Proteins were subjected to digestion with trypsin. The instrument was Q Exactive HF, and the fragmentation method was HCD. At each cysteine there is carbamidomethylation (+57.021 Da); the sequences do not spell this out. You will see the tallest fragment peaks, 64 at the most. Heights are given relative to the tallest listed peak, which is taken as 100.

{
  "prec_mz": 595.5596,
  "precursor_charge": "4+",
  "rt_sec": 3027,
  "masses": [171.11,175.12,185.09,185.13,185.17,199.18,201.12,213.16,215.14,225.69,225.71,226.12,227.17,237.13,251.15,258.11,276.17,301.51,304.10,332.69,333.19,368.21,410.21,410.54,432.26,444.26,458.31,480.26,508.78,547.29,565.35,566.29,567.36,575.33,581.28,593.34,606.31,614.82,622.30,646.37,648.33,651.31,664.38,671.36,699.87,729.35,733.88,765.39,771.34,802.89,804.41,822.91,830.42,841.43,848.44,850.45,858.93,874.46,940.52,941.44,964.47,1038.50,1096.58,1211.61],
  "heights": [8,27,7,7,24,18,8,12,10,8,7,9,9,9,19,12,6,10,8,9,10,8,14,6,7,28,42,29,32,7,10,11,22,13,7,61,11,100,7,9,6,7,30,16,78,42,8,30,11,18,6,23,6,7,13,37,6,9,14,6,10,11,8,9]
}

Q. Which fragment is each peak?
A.
* 175.12 = y1
* 458.31 = y4
* 444.26 = y8 2+
* 508.78 = y9 2+
* 566.29 = y10 2+
* 614.82 = y11 2+
* 410.21 = y11 3+
* 671.36 = y12 2+
* 699.87 = y13 2+
* 765.39 = y14 2+
* 822.91 = y15 2+
* 251.15 = b2
* 480.26 = b5
* 593.34 = b6
* 664.38 = b7
* 332.69 = b7 2+
* 368.21 = b8 2+
* 850.45 = b9
* 1038.50 = b11
* 1211.61 = y11-NH3
* 606.31 = y11-NH3 2+
* 575.33 = b6-H2O
* 646.37 = b7-H2O
* 171.11 = internal GL
* 185.13 = internal LA
* 199.18 = internal LL-CO
* 215.14 = internal LT
* 227.17 = internal LL
* 258.11 = internal AAD
* 304.10 = internal DMG

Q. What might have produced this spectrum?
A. HLTAGLAADMGLPDESRADLLGR
How sure: 99%